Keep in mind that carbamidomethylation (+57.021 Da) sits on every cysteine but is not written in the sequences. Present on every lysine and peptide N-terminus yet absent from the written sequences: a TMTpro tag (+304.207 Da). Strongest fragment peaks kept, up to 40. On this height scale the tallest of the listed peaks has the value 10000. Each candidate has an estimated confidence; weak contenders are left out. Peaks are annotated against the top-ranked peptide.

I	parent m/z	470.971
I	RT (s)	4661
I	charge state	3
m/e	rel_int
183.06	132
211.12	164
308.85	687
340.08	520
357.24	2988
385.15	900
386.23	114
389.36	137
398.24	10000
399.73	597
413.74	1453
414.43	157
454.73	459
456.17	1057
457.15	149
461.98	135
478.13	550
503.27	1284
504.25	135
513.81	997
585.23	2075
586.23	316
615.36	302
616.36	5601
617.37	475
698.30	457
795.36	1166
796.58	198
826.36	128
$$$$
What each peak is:
- 385.15: y(3) +PIR
- 456.17: y(4) +A
- 585.23: y(5) +E
- 698.30: y(6) +I
- 795.36: y(7) +P
- 398.24: y(7)^2+
- 454.73: y(8)^2+ +L
- 503.27: b(2) +VV
- 616.36: b(3) +L
- 357.24: b(4)^2+ +P
- 413.74: b(5)^2+ +I
- 478.13: b(6)^2+ +E
- 513.81: b(7)^2+ +A
- 386.23: y(3) M+1
- 457.15: y(4) M+1
- 504.25: b(2) M+1
- 586.23: y(5) M+1
- 617.37: b(3) M+1
Best hit: VVLPIEAPIR, firm
Mods: only the fixed ones
Share of listed intensity explained: 91%
Bonds covered: 6 of 9
Source protein: Cytochrome c oxidase subunit 2 (MT-CO2, P00403)
Residues: 142-151
Protein's organism: Homo sapiens
Observed mass: 1409.891 Da
Residues whose order the peaks leave open: V1-V2, P8-R10

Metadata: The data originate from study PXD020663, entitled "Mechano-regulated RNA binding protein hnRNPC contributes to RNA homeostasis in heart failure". The analysed material came from Homo sapiens. enzyme=trypsin. Precursors were fragmented using CID; instrument: Orbitrap Fusion Lumos. Fragment masses are of low resolution, good to about 0.5 m/z.